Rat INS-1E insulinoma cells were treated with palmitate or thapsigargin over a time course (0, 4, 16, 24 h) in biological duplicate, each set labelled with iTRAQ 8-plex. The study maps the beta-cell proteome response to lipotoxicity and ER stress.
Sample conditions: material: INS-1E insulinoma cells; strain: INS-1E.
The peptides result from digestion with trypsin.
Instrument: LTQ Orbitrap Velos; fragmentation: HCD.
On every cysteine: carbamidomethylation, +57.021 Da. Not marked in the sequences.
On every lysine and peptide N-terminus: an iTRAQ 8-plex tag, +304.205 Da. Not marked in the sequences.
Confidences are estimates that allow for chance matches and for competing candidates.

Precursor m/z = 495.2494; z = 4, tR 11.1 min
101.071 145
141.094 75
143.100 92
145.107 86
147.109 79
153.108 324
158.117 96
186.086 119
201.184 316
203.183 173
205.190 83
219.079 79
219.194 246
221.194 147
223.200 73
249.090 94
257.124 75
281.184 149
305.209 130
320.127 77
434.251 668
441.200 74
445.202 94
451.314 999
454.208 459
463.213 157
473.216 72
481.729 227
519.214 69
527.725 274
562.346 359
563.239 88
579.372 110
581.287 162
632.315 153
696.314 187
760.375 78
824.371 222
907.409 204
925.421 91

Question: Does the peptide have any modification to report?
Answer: Yes. What should be reported: oxidation on M2 and oxidation on M6.

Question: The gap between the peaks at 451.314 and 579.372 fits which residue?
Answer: Gap of 128.058 observed, consistent with residue mass 128.059 for glutamine (Q).

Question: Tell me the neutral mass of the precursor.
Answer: With 1.00728 as the proton mass, (m/z − 1.00728) × 4 = 1976.968 Da.

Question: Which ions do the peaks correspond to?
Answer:
y1 +K 451.314
y2 +Q 579.372
b1 +E 434.251
b2 +M[Oxidation] 581.287
b3 +D 696.314
b4 +Q 824.371
b5 +T 925.421
y2-NH3 562.346
b3-CH4SO 632.315
b4-CH4SO 760.375
b5-H2O 907.409
internal AN 186.086
internal M[Oxidation]A 219.079
internal TM[Oxidation] 249.090
internal AAN 257.124
internal TM[Oxidation]A 320.127
imm. Q 101.071
intact tag 305.209

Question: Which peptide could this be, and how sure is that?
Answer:
  EM[Oxidation]DQTM[Oxidation]AANAQK (confidence 0.99)

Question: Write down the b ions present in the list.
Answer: b1, b2, b3, b4 and b5.

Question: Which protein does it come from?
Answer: UMP-CMP kinase (Cmpk1, Q4KM73, Rattus norvegicus), residues 75 to 86.

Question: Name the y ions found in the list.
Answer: y1 and y2.